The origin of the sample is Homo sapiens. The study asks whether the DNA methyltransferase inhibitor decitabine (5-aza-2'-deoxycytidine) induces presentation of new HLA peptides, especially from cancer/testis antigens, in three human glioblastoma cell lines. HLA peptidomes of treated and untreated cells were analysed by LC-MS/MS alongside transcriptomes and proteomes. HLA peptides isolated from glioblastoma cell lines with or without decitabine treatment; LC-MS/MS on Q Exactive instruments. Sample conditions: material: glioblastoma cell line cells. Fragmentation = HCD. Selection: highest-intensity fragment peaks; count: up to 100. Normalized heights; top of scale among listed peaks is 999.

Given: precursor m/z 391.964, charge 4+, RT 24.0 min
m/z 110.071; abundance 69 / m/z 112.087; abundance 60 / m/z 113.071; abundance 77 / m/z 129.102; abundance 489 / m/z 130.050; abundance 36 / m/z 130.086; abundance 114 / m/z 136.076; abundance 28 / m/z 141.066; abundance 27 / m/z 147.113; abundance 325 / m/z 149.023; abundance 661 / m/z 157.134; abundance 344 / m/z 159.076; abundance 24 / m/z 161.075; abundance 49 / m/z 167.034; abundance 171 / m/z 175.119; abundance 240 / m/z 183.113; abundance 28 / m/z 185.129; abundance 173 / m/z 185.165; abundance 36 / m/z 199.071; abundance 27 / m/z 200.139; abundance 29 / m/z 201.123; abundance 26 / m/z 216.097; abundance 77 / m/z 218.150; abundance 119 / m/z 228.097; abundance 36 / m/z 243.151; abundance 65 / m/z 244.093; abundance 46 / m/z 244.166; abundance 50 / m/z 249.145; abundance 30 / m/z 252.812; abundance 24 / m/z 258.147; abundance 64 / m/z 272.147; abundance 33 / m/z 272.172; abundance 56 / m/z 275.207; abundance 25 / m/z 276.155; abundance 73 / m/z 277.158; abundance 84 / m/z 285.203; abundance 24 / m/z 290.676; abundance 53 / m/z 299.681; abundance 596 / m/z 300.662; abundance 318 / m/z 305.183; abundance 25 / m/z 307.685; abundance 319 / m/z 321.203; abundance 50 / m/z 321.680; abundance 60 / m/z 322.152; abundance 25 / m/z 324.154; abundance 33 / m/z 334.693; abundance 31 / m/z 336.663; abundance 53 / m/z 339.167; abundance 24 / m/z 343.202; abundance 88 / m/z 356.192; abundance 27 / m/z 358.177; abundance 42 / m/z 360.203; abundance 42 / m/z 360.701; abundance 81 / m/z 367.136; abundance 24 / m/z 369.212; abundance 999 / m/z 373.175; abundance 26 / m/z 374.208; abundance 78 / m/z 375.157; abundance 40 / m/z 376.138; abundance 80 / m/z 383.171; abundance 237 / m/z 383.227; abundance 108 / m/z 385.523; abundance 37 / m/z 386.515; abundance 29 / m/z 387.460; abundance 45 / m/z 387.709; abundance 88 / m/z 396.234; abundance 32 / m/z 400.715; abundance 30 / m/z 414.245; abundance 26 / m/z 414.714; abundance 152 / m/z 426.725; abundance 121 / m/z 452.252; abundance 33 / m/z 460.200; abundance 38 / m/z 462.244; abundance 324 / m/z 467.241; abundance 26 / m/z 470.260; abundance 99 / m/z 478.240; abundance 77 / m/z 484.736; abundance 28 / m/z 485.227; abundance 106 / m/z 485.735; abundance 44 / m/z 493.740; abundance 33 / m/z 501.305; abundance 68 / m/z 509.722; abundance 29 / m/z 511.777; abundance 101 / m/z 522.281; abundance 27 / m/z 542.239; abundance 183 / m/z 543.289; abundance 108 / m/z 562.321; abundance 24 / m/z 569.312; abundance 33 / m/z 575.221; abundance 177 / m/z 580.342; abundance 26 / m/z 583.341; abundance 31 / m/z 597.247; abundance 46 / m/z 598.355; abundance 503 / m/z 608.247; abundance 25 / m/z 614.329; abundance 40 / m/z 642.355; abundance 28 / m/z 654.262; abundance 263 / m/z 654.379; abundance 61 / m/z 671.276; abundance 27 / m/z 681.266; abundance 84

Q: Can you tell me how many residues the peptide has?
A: Its length is 13 residues.

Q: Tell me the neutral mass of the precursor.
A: First m/z − 1.00728, then × 4: 1563.827 Da.

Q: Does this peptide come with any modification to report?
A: No, none to report.

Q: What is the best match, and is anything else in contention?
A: RKEEVADPTAHRR - 99%

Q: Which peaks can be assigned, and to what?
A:
175.12 y1 +R
369.21 y6++
426.73 y7++ +D
462.24 y8++ +A
511.78 y9++ +V
285.20 b2 +RK
414.25 b3 +E
543.29 b4 +E
272.15 b4++
642.36 b5 +V
321.68 b5++
414.71 b7++ +AD
360.20 y6-H2O++
360.70 y6-NH3++
396.23 b3-H2O
387.46 prec-H2O++++
387.71 prec-NH3++++
522.28 prec+++
110.07 Imm-H
112.09 Imm-R-NH3

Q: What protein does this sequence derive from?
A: KN motif and ankyrin repeat domain-containing protein 2 (KANK2, Q63ZY3), residues 485 to 497.